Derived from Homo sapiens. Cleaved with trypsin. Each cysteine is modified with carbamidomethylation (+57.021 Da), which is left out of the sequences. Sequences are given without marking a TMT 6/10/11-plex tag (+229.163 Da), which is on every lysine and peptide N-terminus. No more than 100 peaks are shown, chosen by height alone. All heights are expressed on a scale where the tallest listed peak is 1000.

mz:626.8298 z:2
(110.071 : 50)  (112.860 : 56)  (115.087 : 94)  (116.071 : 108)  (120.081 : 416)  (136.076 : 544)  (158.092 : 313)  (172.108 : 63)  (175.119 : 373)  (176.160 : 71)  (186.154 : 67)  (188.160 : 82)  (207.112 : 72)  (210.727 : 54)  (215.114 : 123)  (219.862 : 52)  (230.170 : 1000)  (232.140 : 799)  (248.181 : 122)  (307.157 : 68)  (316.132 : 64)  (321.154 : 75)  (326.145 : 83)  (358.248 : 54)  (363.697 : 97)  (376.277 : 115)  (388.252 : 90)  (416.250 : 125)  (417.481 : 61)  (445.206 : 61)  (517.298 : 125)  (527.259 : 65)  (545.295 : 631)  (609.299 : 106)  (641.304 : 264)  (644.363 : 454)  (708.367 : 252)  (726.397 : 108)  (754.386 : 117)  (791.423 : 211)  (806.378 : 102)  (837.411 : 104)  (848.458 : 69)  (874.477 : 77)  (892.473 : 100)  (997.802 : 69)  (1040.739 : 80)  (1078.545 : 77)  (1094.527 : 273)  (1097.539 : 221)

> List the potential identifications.
WEVFTEGR (0.99)

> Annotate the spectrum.
230.170 cleaved tag; 232.140 y2+; 545.295 b2+; 644.363 b3+; 120.081 imm F; 175.119 y1+; 158.092 y1-NH3+; 708.367 y6+; 791.423 b4+; 416.250 b1+; 517.298 a2+; 215.114 y2-NH3+; 609.299 y5+; 837.411 y7+; 892.473 b5+; 388.252 a1+; 1078.545 b7+; 874.477 b5-H2O+; 445.206 y4-NH3+